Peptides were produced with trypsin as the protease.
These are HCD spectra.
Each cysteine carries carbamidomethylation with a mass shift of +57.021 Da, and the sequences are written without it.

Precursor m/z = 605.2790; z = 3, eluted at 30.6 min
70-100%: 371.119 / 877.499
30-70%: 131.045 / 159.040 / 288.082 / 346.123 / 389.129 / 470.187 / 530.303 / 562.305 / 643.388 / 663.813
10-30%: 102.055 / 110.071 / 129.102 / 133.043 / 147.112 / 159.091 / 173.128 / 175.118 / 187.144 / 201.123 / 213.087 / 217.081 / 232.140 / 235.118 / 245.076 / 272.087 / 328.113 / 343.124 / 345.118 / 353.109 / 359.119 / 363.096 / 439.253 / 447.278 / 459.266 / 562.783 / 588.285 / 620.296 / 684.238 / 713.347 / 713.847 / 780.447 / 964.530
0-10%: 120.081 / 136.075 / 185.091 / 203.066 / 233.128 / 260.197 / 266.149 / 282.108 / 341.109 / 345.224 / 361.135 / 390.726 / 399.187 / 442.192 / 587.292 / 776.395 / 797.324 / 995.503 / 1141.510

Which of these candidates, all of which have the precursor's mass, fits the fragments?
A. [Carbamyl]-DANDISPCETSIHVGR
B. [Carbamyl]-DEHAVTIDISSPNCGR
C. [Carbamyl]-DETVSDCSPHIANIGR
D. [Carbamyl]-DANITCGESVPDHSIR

The answer is C, [Carbamyl]-DETVSDCSPHIANIGR.

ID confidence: 99%
Peak identities: 102.055 Imm-E; 110.071 Imm-H; 131.045 a1; 133.043 Imm-C(cam); 159.040 b1; 173.128 internal TV-CO; 175.118 y1; 185.091 internal SP; 201.123 internal TV; 203.066 internal SD; 232.140 y2; 235.118 internal PH; 288.082 b2; 345.224 y3; 361.135 a3; 363.096 internal SDC; 371.119 b3-H2O; 389.129 b3; 390.726 y7^2; 439.253 y8^2; 459.266 y4; 470.187 b4-H2O; 530.303 y5; 562.783 y10^2; 620.296 y11^2; 643.388 y6; 663.813 y12^2; 713.347 y13^2; 713.847 y13^2 iso1; 780.447 y7; 877.499 y8; 964.530 y9